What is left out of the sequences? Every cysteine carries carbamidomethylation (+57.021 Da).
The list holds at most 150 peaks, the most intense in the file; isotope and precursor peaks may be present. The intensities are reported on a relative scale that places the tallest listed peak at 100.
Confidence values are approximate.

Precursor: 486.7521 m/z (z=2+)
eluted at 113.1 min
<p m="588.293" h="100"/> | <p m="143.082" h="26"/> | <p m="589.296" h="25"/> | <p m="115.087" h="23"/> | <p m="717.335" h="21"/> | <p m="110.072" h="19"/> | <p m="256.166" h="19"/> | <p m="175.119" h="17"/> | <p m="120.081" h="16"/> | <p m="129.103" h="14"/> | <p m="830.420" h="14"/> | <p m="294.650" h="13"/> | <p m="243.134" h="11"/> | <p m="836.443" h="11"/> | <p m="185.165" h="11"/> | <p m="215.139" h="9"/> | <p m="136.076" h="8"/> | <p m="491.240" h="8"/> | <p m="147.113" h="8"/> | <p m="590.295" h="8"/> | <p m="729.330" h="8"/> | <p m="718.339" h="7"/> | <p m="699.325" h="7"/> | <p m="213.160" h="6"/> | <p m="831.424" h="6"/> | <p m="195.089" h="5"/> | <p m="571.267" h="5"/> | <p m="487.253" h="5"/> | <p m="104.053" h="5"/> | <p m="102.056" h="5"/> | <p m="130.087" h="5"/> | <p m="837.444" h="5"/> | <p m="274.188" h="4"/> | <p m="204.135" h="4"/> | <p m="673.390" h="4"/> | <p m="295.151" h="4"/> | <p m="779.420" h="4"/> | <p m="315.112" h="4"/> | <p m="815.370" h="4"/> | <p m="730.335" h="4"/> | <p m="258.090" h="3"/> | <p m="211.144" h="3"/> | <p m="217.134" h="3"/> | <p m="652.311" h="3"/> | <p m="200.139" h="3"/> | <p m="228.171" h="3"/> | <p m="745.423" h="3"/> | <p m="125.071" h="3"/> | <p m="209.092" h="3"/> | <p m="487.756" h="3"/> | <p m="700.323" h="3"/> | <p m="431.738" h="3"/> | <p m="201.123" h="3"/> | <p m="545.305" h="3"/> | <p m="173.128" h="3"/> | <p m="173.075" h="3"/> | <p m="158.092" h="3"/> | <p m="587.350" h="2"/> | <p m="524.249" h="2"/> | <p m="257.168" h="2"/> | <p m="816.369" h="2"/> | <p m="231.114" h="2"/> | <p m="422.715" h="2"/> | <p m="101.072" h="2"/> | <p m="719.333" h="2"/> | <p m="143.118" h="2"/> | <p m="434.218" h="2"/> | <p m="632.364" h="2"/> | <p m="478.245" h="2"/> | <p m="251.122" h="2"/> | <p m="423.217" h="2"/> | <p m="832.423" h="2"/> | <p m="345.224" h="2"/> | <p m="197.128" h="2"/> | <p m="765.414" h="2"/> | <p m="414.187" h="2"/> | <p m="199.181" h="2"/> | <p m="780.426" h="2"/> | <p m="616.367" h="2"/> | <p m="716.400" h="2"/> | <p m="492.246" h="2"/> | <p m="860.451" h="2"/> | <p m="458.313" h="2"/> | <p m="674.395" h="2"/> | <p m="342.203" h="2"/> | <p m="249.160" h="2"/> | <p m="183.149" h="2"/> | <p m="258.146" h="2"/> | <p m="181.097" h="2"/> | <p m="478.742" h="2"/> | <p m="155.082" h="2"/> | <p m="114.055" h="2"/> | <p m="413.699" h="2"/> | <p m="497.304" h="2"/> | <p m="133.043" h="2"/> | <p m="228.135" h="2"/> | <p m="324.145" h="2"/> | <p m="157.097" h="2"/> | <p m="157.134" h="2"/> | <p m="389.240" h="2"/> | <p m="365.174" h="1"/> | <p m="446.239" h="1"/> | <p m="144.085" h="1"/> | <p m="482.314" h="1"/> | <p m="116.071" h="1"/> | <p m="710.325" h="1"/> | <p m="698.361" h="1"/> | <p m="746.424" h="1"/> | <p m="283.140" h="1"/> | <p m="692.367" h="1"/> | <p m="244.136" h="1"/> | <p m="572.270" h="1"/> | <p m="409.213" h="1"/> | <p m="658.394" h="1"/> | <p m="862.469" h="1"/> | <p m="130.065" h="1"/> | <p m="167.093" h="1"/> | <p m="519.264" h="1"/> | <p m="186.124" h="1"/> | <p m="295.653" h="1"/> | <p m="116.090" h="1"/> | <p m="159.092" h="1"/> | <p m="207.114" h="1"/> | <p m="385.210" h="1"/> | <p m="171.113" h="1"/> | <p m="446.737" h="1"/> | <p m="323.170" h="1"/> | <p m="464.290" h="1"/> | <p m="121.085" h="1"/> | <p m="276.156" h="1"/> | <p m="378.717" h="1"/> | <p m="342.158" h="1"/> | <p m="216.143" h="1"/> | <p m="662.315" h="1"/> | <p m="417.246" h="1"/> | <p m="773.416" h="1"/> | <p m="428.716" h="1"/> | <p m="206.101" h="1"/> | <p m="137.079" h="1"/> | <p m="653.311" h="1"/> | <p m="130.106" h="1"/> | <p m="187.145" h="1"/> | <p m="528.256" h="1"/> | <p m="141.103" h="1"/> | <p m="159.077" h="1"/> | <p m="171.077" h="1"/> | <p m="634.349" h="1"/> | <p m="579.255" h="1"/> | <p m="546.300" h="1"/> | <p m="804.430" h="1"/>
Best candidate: (+43.01)-VIEPGCVR, near certain
Elemental formula: C40H69N13O13S; Monoisotopic mass: 971.4859 Da; Bond coverage: 7 of 7; Protein match: DnaJ homolog subfamily A member 2 (DNAJA2, O60884); Position in protein: 303-310; Precursor neutral mass: 971.490 Da
Annotation:
175.119 → y1
274.188 → y2
434.218 → y3
491.240 → y4
588.293 → y5
294.650 → y5++
717.335 → y6
830.420 → y7
143.082 → b1
256.166 → b2
385.210 → b3
158.092 → y1-NH3
571.267 → y5-NH3
115.087 → a1
228.171 → a2
155.082 → internal PG
215.139 → internal IE-CO
243.134 → internal IE
315.112 → internal PGC
102.056 → imm E
133.043 → imm C(cam)
116.090 → a1 isotope
144.085 → b1 isotope
216.143 → internal IE-CO isotope
244.136 → internal IE isotope
257.168 → b2 isotope
295.151 → y5++ isotope
295.653 → y5++ 2nd isotope
492.246 → y4 isotope
572.270 → y5-NH3 isotope
589.296 → y5 isotope
590.295 → y5 2nd isotope
718.339 → y6 isotope
831.424 → y7 isotope
832.423 → y7 2nd isotope

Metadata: organism=Homo sapiens. Sample conditions: material: cell line; strain: SNU119. The protein sample was treated with trypsin for digestion. Fragmentation used: HCD.